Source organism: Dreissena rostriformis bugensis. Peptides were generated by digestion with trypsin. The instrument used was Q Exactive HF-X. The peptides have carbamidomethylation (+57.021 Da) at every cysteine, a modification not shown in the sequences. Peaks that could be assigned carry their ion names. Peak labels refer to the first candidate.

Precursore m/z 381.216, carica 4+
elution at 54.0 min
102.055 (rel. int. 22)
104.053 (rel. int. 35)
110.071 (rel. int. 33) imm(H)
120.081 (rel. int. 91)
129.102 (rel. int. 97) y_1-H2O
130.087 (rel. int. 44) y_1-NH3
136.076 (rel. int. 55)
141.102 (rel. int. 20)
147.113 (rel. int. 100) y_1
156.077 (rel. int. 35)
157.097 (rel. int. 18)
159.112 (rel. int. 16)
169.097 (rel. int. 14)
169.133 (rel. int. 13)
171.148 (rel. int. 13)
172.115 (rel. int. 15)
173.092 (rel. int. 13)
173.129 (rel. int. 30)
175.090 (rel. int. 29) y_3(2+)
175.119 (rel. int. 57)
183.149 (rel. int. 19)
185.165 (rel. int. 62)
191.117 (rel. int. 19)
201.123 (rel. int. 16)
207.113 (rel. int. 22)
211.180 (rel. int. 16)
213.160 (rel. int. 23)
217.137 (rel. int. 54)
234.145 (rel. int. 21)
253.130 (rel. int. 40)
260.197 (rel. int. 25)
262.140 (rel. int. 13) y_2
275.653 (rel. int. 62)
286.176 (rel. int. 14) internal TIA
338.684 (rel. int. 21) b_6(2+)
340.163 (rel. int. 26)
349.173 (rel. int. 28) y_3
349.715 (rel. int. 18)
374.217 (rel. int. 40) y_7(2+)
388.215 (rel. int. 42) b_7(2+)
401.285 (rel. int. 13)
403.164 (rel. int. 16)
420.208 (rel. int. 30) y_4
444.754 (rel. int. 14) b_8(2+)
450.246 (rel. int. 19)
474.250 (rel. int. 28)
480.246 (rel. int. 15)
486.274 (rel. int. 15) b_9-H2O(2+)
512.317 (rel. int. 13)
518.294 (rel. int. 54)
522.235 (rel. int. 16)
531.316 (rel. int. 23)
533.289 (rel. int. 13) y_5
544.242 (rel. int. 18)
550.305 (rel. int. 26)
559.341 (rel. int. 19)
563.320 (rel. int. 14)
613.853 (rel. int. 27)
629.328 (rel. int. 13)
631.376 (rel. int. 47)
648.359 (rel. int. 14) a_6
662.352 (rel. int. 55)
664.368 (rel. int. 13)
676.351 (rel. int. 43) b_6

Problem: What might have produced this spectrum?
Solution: GPIRDHVITIASDK (99%)